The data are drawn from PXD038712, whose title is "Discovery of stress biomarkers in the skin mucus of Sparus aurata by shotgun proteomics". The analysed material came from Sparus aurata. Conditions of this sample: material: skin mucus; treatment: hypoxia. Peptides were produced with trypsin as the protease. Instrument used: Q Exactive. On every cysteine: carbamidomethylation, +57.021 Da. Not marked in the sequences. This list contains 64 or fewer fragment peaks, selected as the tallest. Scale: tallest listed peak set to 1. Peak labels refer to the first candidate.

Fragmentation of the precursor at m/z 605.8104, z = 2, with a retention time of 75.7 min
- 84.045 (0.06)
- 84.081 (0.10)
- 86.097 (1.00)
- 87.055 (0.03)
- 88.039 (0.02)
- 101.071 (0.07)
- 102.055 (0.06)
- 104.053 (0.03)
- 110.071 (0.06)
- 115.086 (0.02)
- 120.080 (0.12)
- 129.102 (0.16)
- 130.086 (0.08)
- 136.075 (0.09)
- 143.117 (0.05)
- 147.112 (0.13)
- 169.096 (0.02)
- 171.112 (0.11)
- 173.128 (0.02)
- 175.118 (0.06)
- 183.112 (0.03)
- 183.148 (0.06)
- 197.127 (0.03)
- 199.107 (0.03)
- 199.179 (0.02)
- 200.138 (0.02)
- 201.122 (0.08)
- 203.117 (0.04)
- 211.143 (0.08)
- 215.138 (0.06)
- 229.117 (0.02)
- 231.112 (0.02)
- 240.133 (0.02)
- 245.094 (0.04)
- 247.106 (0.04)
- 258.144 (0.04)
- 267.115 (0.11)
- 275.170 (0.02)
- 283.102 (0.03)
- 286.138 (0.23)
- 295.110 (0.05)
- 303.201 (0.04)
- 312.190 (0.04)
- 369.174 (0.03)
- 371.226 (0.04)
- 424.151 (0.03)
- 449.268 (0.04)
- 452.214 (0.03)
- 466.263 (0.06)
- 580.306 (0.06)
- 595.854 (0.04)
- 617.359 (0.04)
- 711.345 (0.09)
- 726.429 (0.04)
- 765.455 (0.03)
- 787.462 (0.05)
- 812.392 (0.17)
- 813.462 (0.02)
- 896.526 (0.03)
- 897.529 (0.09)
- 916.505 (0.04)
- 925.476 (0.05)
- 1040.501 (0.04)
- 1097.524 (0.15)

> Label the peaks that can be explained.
{"147.11": "y1+ +K", "303.20": "y3+ +GV", "466.26": "y4+ +Y", "580.31": "y5+ +N", "711.35": "y6+ +M", "812.39": "y7+ +T", "925.48": "y8+ +L", "1040.50": "y9+ +D", "1097.52": "y10+ +G", "171.11": "b2+ +IG", "286.14": "b3+ +D", "129.10": "y1-H2O+", "130.09": "y1-NH3+", "143.12": "a2+", "258.14": "a3+", "197.13": "internal LT-H2O", "201.12": "internal DL-CO", "215.14": "internal LT", "229.12": "internal DL", "84.08": "imm. K-NH3", "86.10": "imm. L/I", "87.06": "imm. N", "88.04": "imm. D", "104.05": "imm. M", "136.08": "imm. Y"}

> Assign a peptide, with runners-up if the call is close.
IGDLTMNYGVK
ID confidence: near certain, 99%